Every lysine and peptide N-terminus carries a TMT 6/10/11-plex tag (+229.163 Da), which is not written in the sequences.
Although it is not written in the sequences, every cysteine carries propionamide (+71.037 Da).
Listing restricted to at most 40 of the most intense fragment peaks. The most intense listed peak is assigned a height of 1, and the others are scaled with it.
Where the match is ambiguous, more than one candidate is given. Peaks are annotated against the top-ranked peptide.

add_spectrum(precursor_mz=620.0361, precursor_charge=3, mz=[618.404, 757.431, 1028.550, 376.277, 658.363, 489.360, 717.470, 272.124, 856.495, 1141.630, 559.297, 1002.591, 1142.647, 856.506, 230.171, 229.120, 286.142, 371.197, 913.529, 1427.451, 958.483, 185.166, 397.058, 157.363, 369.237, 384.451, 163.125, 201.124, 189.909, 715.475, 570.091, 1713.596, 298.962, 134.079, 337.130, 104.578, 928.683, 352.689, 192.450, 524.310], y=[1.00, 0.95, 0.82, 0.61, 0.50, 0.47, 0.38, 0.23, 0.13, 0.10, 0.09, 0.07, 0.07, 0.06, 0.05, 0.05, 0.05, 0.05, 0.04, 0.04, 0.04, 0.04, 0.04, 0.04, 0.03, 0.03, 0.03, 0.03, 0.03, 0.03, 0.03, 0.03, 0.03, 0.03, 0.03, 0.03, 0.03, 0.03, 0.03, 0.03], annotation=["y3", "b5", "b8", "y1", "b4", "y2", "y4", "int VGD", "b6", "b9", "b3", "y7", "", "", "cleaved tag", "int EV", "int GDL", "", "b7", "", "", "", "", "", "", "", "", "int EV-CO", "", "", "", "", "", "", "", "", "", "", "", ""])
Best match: AEEVVVGDLVEIK (99%)
Share of listed intensity explained: 87% | Backbone bonds with an ion: 10 of 12 | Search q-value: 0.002 | Source protein: Sodium/potassium-transporting ATPase subunit alpha-3 (Atp1a3, Q6PIC6) | Protein positions: 172-184 | Residues the ladder does not order: A1-E3

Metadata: Derived from Mus musculus. Conditions of this sample: material: brain myelin; mixed conditions: wild type and FA2H knockout at 6, 13 and 17 months. Protein cleavage by trypsin. Run on LTQ Orbitrap Velos. Multiply charged fragments may be listed at their singly charged m/z, since the data were charge-deconvoluted.